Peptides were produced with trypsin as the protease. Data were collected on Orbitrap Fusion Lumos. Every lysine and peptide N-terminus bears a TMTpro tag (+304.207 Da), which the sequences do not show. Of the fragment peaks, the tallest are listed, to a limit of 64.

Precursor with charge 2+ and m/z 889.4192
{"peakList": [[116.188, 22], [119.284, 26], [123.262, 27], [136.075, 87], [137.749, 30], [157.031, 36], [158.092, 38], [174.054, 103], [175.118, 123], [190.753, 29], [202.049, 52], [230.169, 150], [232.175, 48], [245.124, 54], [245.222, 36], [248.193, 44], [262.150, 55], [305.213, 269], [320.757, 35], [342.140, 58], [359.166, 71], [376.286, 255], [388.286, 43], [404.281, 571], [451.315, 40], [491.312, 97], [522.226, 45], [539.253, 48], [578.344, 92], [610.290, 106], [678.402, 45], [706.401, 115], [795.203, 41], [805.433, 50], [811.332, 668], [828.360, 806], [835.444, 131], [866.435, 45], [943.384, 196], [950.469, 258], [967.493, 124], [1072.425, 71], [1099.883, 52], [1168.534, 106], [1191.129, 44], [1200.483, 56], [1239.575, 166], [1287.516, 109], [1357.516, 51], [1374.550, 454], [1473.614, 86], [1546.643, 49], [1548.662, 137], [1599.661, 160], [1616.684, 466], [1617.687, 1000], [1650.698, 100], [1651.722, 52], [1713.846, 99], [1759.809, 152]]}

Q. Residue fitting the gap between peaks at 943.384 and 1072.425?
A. The observed gap, 129.041, agrees with the residue mass of glutamate (E), 129.043.

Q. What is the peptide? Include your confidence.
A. {"VSSQEDW[Dioxidation]AYNSR": "90%"}

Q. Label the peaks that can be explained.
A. {"immonium Y": 136.075, "y1-NH3": 158.092, "y1": 175.118, "y2-NH3": 245.124, "y2": 262.150, "tag ion": 305.213, "y3-NH3": 359.166, "a1": 376.286, "b1": 404.281, "b2": 491.312, "y4-NH3": 522.226, "y4": 539.253, "b3": 578.344, "y5": 610.290, "a4": 678.402, "b4": 706.401, "y6-NH3": 811.332, "y6": 828.360, "b5": 835.444, "y7": 943.384, "b6": 950.469, "y8": 1072.425, "b7": 1168.534, "y9": 1200.483, "b8": 1239.575, "y10": 1287.516, "y11-NH3": 1357.516, "y11": 1374.550}